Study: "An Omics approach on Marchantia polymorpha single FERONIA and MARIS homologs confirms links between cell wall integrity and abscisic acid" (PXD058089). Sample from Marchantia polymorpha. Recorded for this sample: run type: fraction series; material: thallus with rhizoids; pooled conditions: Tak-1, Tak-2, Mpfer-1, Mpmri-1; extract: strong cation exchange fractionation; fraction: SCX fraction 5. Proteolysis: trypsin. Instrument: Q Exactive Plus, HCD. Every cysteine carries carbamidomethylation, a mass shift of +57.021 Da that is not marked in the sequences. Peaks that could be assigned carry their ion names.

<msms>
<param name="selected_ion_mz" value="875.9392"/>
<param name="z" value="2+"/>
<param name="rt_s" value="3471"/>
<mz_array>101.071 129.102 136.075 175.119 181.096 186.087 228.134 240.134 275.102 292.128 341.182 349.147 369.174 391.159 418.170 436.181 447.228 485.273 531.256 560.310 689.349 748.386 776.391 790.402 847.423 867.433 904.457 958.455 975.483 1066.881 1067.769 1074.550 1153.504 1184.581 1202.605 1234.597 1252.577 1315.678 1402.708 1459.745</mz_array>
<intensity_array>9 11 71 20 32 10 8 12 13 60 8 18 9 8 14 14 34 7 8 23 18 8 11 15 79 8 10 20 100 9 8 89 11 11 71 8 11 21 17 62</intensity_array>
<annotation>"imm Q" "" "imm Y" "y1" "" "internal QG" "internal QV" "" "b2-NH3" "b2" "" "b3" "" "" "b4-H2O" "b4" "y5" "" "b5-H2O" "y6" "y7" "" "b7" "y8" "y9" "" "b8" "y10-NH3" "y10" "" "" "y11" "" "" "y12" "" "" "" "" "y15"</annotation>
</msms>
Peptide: YQGSLQVQGTEIGSGAR
Confidence in the match: firm
Modified residues: none
Mass error: -0.4 ppm
Intensity explained: 80%